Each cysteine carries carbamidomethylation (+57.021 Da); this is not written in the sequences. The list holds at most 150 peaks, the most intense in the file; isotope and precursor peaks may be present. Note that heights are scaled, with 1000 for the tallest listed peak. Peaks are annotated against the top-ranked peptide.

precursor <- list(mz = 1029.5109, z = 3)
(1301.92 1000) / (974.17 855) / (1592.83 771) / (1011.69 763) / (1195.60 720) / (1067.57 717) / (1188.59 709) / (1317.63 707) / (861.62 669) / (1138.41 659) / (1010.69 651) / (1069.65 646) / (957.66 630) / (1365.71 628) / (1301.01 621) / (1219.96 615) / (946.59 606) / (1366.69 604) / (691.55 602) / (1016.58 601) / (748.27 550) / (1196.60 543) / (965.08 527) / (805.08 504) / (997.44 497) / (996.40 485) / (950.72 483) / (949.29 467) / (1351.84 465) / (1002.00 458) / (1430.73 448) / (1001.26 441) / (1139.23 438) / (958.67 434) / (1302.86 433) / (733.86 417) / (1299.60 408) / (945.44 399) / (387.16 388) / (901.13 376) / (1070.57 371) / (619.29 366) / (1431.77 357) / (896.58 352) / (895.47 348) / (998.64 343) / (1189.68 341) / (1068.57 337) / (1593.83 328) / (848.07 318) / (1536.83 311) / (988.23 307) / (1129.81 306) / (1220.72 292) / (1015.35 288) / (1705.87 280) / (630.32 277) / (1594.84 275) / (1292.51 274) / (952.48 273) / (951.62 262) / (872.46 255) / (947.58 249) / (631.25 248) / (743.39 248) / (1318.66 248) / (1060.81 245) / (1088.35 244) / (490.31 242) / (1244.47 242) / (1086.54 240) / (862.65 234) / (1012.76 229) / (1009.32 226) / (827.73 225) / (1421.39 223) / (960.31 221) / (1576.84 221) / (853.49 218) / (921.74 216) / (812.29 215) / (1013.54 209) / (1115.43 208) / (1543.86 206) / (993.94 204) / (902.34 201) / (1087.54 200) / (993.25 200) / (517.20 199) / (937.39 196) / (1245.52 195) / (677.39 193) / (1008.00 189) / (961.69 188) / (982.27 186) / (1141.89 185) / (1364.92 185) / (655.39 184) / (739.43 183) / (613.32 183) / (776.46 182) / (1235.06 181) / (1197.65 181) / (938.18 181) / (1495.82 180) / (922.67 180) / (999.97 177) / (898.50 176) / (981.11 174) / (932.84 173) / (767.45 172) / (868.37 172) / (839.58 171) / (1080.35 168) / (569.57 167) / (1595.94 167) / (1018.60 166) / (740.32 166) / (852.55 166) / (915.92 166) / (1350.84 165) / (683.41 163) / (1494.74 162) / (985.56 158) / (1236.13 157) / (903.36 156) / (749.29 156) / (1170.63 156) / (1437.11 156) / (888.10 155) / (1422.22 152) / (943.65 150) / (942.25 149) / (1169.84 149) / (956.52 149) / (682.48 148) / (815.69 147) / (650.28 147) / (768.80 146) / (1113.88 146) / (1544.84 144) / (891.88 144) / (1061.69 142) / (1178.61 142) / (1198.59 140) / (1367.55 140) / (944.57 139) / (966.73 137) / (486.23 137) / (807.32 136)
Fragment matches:
- y(4), 490.31
- y(5) +E, 619.29
- y(6) +E, 748.27
- y(7) +F, 895.47
- y(8) +T, 996.40
- y(9) +A, 1067.57
- y(10) +Q, 1195.60
- y(11) +K[+42.0106], 1365.71
- y(14) +GGI, 1592.83
- y(15) +I, 1705.87
- y(15)^2+, 853.49
- y(17)^2+ +GH, 950.72
- y(18)^2+ +T, 1001.26
- y(19)^2+ +H, 1069.65
- y(20)^2+ +H, 1138.41
- y(21)^2+ +Y, 1219.96
- y(22)^2+ +Y, 1301.01
- y(23)^2+ +V, 1350.84
- y(23)^3+, 901.13
- y(24)^3+ +K[+42.0106], 957.66
- b(3) +TDK[+42.0106], 387.16
- b(4) +V, 486.23
- b(8), 1086.54
- b(11)^2+ +TGH, 691.55
- b(12) +I, 1494.74
- b(13)^2+ +G, 776.46
- b(14)^2+ +G, 805.08
- b(15)^2+ +I, 861.62
- b(16)^2+ +K[+42.0106], 946.59
- b(17)^2+ +Q, 1010.69
- b(22)^2+, 1299.60
- b(23)^2+ +M, 1364.92
- b(24)^2+ +I, 1421.39
- y(10)-NH3, 1178.61
- b(15)-H2O^2+, 852.55
- y(6) 13C, 749.29
- y(9) 13C, 1068.57
- b(8) 13C, 1087.54
- y(10) 13C, 1196.60
- y(11) 13C, 1366.69
- b(12) 13C, 1495.82
- y(14) 13C, 1593.83
Sequence: TDK[+42.0106]VYYHHTGHIGGIK[+42.0106]QATFEEMIAR
Assignment confidence: probable
Other possibilities: none in contention
Elemental formula: C138H208N38O41S; Calculated monoisotopic mass: 3085.5080 Da; Mass error: +0.9 ppm; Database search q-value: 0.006; Observed mass: 3085.511 Da; Order not shown by the fragments: T1-D2, G10-H11, A25-R26

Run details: Cleaved with trypsin. How were the spectra acquired? On LTQ Orbitrap Elite, using CID. Fragment m/z values are accurate only to about 0.5.